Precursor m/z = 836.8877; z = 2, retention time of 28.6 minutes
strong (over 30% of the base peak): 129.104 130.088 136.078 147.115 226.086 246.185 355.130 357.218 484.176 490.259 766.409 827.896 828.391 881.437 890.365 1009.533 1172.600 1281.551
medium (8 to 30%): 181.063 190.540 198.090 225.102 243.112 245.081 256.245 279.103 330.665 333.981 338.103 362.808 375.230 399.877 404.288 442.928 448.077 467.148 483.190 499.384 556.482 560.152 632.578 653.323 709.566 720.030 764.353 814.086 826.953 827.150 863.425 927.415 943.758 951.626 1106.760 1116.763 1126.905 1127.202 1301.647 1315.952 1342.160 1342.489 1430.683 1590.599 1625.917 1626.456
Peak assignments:
y1 +K: 147.115
y2 +V: 246.185
y3 +E: 375.230
y4 +D: 490.259
y5 +Y: 653.323
y6 +L: 766.409
y7 +D: 881.437
y8 +K: 1009.533
y9 +Y: 1172.600
y10 +E: 1301.647
y11 +E: 1430.683
b2 +QN: 243.112
y1-H2O: 129.104
y1-NH3: 130.088
y3-H2O: 357.218
y7-H2O: 863.425
y12-NH3(2+): 764.353
b2-H2O: 225.102
b2-NH3: 226.086
b3-NH3: 355.130
b4-H2O: 483.190
b4-NH3: 484.176
b7-NH3: 890.365
b10-NH3: 1281.551
parent-H2O(2+): 827.896
parent-NH3(2+): 828.391
internal-DE: 245.081
internal-YD: 279.103
imm(Y): 136.078
Best hit: QNEEYKDLYDEVK
Assignment confidence: 99%
Monoisotopic mass: 1671.7628 Da
Intensity explained: 64%
Cleavages seen: 11 of 12
Precursor neutral mass: 1671.761 Da
Residues whose order the peaks leave open: Q1-N2

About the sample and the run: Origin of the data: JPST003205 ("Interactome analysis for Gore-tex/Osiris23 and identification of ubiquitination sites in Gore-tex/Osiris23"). Species sampled: Drosophila melanogaster. Experimental condition: strain: Schneider 2 (S2) cells; material: cultured cells; medium: Sf-900II serum-free medium. The digest was prepared with trypsin.